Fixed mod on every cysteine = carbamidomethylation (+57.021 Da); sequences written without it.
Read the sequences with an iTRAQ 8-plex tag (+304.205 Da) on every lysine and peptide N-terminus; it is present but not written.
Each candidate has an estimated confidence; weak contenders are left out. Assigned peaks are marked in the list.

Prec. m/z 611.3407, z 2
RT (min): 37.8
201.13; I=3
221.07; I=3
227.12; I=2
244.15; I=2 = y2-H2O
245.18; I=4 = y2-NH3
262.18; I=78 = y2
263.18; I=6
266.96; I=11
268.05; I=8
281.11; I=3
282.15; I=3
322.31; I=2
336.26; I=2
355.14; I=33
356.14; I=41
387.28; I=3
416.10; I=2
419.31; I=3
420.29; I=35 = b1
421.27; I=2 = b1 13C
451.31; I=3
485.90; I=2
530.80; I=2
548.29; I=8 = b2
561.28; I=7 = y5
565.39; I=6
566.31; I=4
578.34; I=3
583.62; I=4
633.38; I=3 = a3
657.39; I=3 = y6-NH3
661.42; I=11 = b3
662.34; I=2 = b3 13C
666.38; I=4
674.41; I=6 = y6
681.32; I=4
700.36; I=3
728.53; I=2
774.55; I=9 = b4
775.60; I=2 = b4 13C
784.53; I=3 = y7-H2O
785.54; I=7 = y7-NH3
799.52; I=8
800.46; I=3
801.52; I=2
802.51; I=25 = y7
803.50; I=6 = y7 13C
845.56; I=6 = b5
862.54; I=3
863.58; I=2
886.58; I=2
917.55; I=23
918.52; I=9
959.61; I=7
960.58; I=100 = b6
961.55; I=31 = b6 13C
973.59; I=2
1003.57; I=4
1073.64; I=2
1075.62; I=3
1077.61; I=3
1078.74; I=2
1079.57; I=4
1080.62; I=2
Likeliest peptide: DQILADSR - almost certain
Calculated mass: 1220.6668 Da | Mass error: +0.1 ppm | Intensity explained: 59% | Bonds covered: 6 of 7

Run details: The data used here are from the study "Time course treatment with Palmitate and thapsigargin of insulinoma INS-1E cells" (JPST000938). Source organism: Rattus rattus. Sample details: material: INS-1E insulinoma cells; strain: INS-1E. Proteins were digested with trypsin. Peptides were fragmented with CID and the spectra were recorded on LTQ Orbitrap Velos. Fragment masses are of low resolution, good to about 0.5 m/z.